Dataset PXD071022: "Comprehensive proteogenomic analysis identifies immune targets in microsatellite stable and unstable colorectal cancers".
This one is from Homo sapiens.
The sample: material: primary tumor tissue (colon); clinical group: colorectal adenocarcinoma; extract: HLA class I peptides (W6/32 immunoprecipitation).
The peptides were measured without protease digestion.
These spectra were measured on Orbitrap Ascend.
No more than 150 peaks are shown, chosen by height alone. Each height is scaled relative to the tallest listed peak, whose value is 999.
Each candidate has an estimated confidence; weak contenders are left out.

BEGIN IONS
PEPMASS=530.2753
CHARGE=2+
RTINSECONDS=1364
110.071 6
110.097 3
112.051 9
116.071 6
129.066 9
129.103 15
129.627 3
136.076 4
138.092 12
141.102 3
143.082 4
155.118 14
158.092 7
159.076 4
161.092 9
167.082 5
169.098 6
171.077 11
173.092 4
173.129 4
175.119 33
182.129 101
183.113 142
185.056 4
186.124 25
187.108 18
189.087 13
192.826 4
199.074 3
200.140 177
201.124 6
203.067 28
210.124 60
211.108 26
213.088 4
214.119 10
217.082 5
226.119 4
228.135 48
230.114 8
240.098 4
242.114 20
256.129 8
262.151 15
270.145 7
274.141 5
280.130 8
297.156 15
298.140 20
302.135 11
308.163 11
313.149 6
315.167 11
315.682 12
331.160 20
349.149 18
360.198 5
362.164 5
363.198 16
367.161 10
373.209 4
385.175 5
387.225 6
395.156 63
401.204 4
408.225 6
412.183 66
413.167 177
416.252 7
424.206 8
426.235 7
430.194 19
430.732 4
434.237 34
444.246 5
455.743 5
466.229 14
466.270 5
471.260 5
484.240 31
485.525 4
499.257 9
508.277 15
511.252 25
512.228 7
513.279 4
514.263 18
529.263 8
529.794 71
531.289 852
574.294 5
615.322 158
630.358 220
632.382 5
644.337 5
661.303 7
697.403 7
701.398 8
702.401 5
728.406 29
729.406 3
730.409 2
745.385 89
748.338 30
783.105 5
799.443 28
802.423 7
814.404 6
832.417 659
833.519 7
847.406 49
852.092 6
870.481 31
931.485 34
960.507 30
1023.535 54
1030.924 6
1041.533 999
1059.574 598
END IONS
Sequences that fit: {"QVSDVPATSR": "secure"}
Error: +0.4 ppm
Bond coverage: 8 of 9
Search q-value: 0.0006
Protein: Coiled-coil domain-containing protein 22 (CCDC22, O60826)
Precursor neutral mass: 1058.536 Da
Explained peaks: 141.10 = internal PA-CO, 158.09 = y(1)-NH3+, 161.09 = internal TS-CO, 169.10 = internal PA, 171.08 = internal TS-H2O, 173.09 = internal AT, 175.12 = y(1)+, 185.06 = internal SD-H2O, 187.11 = internal VS, 189.09 = internal TS, 200.14 = a(2)+, 203.07 = internal SD, 210.12 = b(2)-H2O+, 211.11 = b(2)-NH3+, 228.14 = b(2)+, 262.15 = y(2)+, 270.15 = internal PAT, 297.16 = b(3)-H2O+, 298.14 = b(3)-NH3+, 302.14 = internal VSD, 315.17 = b(3)+, 315.68 = y(6)++, 363.20 = y(3)+, 401.20 = internal VSDV, 412.18 = b(4)-H2O+, 413.17 = b(4)-NH3+, 430.19 = b(4)+, 434.24 = y(4)+, 511.25 = b(5)-H2O+, 513.28 = y(5)-H2O+, 514.26 = y(5)-NH3+, 630.36 = y(6)+, 745.39 = y(7)+, 814.40 = y(8)-H2O+, 832.42 = y(8)+, 931.49 = y(9)+